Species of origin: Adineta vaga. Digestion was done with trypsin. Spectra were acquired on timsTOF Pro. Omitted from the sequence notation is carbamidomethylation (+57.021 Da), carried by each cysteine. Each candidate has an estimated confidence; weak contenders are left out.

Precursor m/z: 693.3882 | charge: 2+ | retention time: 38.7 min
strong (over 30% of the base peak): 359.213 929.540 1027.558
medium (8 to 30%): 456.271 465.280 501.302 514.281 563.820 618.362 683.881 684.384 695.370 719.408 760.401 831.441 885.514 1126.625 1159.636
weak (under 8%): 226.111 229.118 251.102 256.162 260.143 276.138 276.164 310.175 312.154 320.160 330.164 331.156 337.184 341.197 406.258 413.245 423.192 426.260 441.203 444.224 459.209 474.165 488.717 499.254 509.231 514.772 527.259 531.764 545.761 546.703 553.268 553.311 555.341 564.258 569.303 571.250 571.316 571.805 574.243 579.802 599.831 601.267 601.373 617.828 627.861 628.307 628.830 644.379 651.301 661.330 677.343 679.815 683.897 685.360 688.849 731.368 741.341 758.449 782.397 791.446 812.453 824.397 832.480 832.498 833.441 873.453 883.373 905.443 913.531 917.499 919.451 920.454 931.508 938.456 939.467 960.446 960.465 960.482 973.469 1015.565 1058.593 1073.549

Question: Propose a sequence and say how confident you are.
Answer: {"MKVPVACVPTGVK": "99%"}

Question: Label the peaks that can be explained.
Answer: y5+ 501.302; y7+ 760.401; y8+ 831.441; y10+ 1027.558; y10++ 514.281; y11+ 1126.625; y11++ 563.820; y12++ 627.861; b2+ 260.143; b3+ 359.213; b4+ 456.271; b5+ 555.341; b3-H2O+ 341.197; precursor-H2O++ 684.384

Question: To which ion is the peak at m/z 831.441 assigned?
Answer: The peak at m/z 831.441 is the ion y8+, which here means the last 8 residues (ACVPTGVK), charge 1+.

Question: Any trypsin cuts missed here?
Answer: 1, namely after K2.

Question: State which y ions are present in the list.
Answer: y5, y7, y8, y10, y11 and y12.

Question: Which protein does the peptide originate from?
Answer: phosphoacetylglucosamine mutase (JYZ213_LOCUS16821, A0A814I0B8, Adineta steineri), residues 348 to 360 (shared; other genes: 9).